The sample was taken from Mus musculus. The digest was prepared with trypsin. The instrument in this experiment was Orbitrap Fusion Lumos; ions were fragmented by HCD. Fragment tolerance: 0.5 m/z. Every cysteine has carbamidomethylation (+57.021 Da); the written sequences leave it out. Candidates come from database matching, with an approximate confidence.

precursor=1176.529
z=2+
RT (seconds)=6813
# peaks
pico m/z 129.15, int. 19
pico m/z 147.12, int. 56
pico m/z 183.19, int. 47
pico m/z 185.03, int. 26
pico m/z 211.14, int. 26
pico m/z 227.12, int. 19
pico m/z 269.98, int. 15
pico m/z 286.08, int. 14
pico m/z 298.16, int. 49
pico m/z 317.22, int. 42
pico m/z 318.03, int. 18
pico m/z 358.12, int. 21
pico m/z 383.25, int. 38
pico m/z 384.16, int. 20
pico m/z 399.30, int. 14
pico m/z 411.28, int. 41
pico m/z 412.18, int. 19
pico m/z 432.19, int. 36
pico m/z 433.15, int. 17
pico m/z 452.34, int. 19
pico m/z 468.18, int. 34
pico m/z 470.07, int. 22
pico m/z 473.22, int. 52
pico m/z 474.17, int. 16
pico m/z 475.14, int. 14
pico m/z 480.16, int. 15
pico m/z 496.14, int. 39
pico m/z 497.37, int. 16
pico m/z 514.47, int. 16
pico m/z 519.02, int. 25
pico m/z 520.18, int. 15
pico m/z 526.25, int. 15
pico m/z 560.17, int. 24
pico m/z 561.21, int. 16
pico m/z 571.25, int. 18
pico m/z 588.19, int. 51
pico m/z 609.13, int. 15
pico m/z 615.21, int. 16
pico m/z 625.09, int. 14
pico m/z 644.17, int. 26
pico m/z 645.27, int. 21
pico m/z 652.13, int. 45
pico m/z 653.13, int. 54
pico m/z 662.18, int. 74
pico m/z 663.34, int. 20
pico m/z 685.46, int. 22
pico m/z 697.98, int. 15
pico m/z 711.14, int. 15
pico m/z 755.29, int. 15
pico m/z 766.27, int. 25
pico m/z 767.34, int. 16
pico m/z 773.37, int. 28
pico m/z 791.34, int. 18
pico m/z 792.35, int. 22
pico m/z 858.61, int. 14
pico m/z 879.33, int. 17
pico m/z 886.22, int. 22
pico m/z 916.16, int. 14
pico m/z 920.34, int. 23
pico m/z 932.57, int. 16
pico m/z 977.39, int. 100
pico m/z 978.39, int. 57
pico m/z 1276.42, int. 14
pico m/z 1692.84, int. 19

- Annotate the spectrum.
  - y1-H2O+, 129.15
- y1+, 147.12
- b3-H2O+, 286.08
- y3+, 317.22
- b4-H2O+, 383.25
- y4+, 432.19
- b5-H2O+, 496.14
- y5+, 561.21
- y6+, 662.18
- y6+ isotope, 663.34
- y7-H2O+, 773.37
- y7+, 791.34
- y8+, 920.34
- y9+, 977.39
- y9+ isotope, 978.39
- y11+, 1276.42

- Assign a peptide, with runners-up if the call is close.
  ESSPLFDDGQLWGEETEDGIK - 0.99

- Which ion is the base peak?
  m/z 977.39 is assigned as y9+, that is, the last 9 residues (GEETEDGIK), charge 1+.

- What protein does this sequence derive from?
  Kinetochore protein NDC80 homolog (Ndc80, Q9D0F1), residues 200 to 220.